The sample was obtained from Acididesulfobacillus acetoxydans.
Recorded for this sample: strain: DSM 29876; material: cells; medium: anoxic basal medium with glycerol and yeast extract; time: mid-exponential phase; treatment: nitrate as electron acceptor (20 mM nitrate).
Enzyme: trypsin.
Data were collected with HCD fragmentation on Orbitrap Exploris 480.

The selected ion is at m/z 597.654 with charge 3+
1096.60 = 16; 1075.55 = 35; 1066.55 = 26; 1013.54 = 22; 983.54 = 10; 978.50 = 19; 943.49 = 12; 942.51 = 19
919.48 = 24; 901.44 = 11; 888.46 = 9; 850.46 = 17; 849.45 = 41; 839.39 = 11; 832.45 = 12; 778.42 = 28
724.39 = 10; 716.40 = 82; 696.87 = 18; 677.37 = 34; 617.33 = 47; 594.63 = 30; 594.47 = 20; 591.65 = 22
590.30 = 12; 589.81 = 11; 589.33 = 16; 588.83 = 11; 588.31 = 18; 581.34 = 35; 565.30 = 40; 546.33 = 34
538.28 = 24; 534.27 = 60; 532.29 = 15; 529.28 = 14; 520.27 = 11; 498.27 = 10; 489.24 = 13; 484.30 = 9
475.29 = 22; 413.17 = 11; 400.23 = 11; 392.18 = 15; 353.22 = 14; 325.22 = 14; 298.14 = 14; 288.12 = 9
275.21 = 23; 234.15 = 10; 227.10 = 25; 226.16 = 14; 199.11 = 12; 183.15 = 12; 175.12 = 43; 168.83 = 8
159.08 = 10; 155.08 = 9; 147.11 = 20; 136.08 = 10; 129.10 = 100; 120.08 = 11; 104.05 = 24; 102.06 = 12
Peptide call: KPVYEVPEATMAAEKK (confident, 99%)
Elemental formula: C80H131N19O25S
Calculated mass: 1789.9284 Da
Cleavages seen: 12 of 15
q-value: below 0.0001
From protein: UvrABC system protein B (uvrB, A0A8S0XAC8)
Protein positions: 588-603
Species: Acididesulfobacillus acetoxydans
Neutral mass: 1789.940 Da
Explained peaks:
imm(E) 102.06
imm(M) 104.05
y1-18 129.10
imm(Y) 136.08
y1 147.11
int PE-28 199.11
b2 226.16
int PE 227.10
y2 275.21
int PEA 298.14
b3 325.22
y4 475.29
int PVYE 489.24
b9-18^2 498.27
y10-18^2 529.28
y10^2 538.28
y5 546.33
int PVYEV 588.31
precursor-18^3 591.65
b5 617.33
y6 677.37
b6 716.40
y7 778.42
y8 849.45
b8 942.51
y9 978.50
b9 1013.54
y10 1075.55